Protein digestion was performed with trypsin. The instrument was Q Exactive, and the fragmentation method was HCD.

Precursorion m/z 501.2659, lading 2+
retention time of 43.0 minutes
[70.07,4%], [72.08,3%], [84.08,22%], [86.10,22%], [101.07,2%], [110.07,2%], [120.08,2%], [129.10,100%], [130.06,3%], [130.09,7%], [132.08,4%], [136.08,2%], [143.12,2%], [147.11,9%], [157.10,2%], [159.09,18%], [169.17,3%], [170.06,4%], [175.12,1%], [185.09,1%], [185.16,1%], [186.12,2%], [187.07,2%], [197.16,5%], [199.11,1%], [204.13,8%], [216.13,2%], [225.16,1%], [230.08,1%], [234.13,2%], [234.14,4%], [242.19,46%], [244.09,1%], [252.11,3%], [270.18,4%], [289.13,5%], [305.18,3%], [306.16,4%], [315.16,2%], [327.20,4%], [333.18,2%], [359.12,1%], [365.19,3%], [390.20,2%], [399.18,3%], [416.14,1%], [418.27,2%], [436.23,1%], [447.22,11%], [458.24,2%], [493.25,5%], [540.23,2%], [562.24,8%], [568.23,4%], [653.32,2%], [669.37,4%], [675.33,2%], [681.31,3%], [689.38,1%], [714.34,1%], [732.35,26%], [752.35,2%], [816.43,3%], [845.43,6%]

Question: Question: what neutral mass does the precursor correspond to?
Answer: Result 1000.517 Da; calc: (m/z − 1.00728) × 2.

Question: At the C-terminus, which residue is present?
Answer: Lysine, symbol K.

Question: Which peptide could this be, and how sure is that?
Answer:
1. (cam)-VLGIDGGEGK	fairly high, 90%

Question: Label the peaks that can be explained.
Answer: 72.08 [V immonium]; 84.08 [K-NH3 immonium]; 86.10 [L/I immonium]; 129.10 [a1+]; 130.09 [y1-NH3+]; 147.11 [y1+]; 157.10 [b1+]; 186.12 [y2-H2O+]; 187.07 [internal-GE]; 204.13 [y2+]; 230.08 [internal-DGG]; 242.19 [a2+]; 244.09 [internal-GGE]; 270.18 [b2+]; 315.16 [y3-H2O+]; 327.20 [b3+]; 333.18 [y3+]; 359.12 [internal-DGGE]; 390.20 [y4+]; 447.22 [y5+]; 562.24 [y6+]; 675.33 [y7+]; 714.34 [y8-H2O+]; 732.35 [y8+]; 845.43 [y9+]

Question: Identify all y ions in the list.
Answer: y1, y2, y3, y4, y5, y6, y7, y8 and y9.